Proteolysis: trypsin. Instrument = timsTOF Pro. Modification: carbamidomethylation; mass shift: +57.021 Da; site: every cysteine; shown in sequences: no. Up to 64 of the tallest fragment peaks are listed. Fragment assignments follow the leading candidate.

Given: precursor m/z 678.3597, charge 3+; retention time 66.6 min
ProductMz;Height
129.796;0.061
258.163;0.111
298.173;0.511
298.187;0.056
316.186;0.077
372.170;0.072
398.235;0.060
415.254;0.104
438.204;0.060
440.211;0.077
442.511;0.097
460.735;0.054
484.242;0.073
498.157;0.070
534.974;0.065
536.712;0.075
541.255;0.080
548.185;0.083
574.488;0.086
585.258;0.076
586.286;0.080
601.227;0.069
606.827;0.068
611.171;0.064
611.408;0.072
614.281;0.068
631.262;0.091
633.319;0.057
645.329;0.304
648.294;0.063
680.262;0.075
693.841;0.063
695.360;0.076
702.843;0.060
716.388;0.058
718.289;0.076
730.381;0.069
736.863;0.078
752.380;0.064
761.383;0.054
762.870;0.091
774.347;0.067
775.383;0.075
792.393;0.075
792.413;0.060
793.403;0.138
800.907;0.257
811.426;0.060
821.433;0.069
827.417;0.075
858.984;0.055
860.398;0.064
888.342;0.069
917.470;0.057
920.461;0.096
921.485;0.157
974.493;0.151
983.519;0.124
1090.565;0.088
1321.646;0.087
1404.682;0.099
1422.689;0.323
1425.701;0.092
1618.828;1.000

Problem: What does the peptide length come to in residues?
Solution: Peptide length = 19 residues.

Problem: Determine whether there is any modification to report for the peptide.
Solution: Negative.

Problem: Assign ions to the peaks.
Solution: b3-H2O = 298.173; b3 = 316.186; b4 = 415.254; y7++ = 460.735; y5 = 645.329; y13-H2O++ = 702.843; y14-H2O++ = 752.380; y14++ = 761.383; y6-NH3 = 775.383; y6 = 792.413; y15-H2O++ = 800.907; y7 = 920.461; y9 = 1090.565; y12 = 1321.646; y13-H2O = 1404.682; y13 = 1422.689; y15 = 1618.828

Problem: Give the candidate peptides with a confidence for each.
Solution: TTLVPVTGSSGLQFPTHYK [almost certain, 99%]

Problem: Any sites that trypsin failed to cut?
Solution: No site was missed.

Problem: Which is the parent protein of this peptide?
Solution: Zona pellucida sperm-binding protein 4 (LOC113118741, A0A6P6RER1, Carassius auratus), residues 591 to 609; it is shared, with other genes numbering 81.

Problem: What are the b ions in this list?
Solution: b3 and b4.